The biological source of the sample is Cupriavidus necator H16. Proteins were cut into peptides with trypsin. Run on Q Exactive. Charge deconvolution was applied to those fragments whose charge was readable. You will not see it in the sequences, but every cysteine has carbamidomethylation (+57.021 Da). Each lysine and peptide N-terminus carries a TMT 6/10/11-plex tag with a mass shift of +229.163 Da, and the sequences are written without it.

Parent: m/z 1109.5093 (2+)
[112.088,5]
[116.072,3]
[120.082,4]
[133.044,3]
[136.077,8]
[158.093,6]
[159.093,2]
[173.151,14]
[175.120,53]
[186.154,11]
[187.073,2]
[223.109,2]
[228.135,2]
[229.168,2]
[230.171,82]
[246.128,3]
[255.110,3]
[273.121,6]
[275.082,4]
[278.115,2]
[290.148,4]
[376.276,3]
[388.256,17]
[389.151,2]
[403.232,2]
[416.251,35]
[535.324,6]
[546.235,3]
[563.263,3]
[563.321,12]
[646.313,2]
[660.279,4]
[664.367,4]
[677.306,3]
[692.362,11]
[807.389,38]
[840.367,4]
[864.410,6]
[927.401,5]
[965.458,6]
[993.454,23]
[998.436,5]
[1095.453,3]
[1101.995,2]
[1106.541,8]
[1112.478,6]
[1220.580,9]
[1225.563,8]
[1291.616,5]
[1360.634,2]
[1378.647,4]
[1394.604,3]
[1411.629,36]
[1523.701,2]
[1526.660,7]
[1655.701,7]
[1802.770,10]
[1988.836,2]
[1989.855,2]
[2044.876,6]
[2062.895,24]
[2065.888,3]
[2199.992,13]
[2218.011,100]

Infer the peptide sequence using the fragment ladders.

In neutral form, the 2+ precursor at m/z 1109.5093 has a mass of 2217.004 Da.

The y-ion series, read from the C-terminus, with a start of 19.018 (water plus a proton):
y1 175.120: +156.102 = R
y2 290.148: +115.028 = D
y3 403.232: +113.084 = L/I
y4 563.263: +160.031 = C(+57.02)
y5 677.306: +114.043 = N
y6 840.367: +163.061 = Y
y7 927.401: +87.034 = S
y8 998.436: +71.035 = A
y9 1112.478: +114.042 = N
y10 1225.563: +113.085 = L/I
y(n) 1411.629: +186.066 = a gap, perhaps W, or A + D, or E + G
y(n) 1526.660: +115.031 = D
y(n) 1655.701: +129.041 = E
y(n) 1802.770: +147.069 = F
Intact peptide (MH+) less the final y ion: 415.24 = W with the terminal +229.16

b series, read from the N-terminus, starting from a proton (1.007):
b1 416.251: +415.244 = W with the terminal +229.16
b2 563.321: +147.070 = F
b3 692.362: +129.041 = E
b4 807.389: +115.027 = D
b5 864.410: +57.021 = G
b6 993.454: +129.044 = E
b7 1106.541: +113.087 = L/I
b8 1220.580: +114.039 = N
b9 1291.616: +71.036 = A
b10 1378.647: +87.031 = S

With a calculated mass of 2217.000 Da, WFEDGELNASYNCLDR is the matched peptide. Note that the steps do not separate L from I.

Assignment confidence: 0.99
Peak annotations:
2218.011,precursor
230.171,cleaved tag
175.120,y1
807.389,b4
1411.629,y12
416.251,b1
993.454,b6
388.256,a1
563.321,b2
692.362,b3
1802.770,y15
1220.580,b8
1106.541,b7
1225.563,y10
136.077,imm(Y)
1526.660,y13
1655.701,y14
965.458,a6
273.121,y2-NH3
1112.478,y9
864.410,b5
158.093,y1-NH3
535.324,a2
927.401,y7
1291.616,b9
998.436,y8
112.088,imm(R-NH3)
1378.647,b10
660.279,y5-NH3
664.367,a3
840.367,y6
275.082,NC internal
120.082,imm(F)
290.148,y2
563.263,y4
546.235,y4-NH3
677.306,y5
133.044,imm(C(cam))
1394.604,y12-NH3
1095.453,y9-NH3
1360.634,b10-H2O
228.135,LN internal
159.093,imm(W)
278.115,YN internal
403.232,y3
1523.701,b11-H2O
187.073,GE internal
389.151,CLD internal